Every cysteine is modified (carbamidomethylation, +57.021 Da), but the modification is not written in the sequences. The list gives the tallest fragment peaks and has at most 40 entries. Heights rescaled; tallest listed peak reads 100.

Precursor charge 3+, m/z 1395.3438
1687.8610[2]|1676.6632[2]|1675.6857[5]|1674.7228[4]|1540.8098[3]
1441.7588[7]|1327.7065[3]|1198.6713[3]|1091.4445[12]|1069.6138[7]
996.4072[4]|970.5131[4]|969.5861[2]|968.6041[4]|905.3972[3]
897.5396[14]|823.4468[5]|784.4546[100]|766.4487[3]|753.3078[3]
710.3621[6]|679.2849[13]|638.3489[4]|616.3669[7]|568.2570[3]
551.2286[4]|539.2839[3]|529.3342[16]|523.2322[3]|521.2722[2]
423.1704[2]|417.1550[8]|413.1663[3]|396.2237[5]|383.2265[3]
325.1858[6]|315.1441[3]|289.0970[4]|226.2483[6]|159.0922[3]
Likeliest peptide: YVCGAQPEGEPQDGWPVQAWQLFVNEETAIPASPSVVK
Confidence in the match: fairly high
Other contenders: nothing close
Molecular formula: C189H279N47O59S
Monoisotopic mass: 4182.9997 Da
Bond coverage: 13 of 37
Precursor neutral mass: 4183.010 Da
Stretches of unproven order: Y1-C3, G4-A5, P7-E10, P11-F23, T28-A29, P31-A32, P34-K38
Fragment annotation:
159.0922	imm(W)
289.0970	CGA internal
315.1441	WQ internal
325.1858	PVQ internal
383.2265	TAIP internal
396.2237	PVQA internal
413.1663	PEGE internal
417.1550	CGAQ internal
423.1704	b3
523.2322	a5
529.3342	y5
539.2839	PASPSV internal
551.2286	b5
616.3669	y6
679.2849	b6
710.3621	PVQAWQ internal
766.4487	y8-H2O
784.4546	y8
897.5396	y9
1069.6138	y11
1091.4445	b10
1198.6713	y12
1327.7065	y13
1441.7588	y14
1540.8098	y15

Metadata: enzyme=trypsin. The mass spectrometer used for acquisition was Orbitrap Exploris 480.